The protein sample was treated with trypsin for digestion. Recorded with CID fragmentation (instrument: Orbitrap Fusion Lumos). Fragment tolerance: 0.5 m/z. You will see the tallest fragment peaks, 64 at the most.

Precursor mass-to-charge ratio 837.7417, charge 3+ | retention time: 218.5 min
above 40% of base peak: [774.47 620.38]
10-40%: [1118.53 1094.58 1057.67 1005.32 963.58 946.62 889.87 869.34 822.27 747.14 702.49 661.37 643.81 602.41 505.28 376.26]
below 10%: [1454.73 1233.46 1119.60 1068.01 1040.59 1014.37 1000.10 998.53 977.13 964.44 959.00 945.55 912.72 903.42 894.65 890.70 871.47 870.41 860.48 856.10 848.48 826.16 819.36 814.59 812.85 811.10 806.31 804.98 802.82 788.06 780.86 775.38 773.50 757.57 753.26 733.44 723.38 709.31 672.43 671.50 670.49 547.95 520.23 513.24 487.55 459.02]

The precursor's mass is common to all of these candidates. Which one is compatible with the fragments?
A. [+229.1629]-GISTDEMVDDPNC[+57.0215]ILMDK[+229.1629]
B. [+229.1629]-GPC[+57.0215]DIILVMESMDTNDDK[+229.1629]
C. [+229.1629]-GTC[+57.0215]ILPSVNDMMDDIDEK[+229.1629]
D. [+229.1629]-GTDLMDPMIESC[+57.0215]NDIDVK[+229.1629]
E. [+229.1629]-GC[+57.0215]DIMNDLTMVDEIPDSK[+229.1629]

Option C. b and y ion matches: 5 for A, 4 for B, 16 for C, 4 for D and 4 for E.

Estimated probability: 99%
Fragment matches:
y1	376.26
y2	505.28
a3	520.23
y7++	547.95
y3-H2O	602.41
y3	620.38
b10++	643.81
b4	661.37
b11++	709.31
y4	733.44
b5	774.47
b5 13C	775.38
y5	848.48
y13-H2O++	860.48
y13++	869.34
b14++	889.87
y6-H2O	945.55
b15++	946.62
y6	963.58
y6 13C	964.44
b8	1057.67
y7	1094.58
y10	1454.73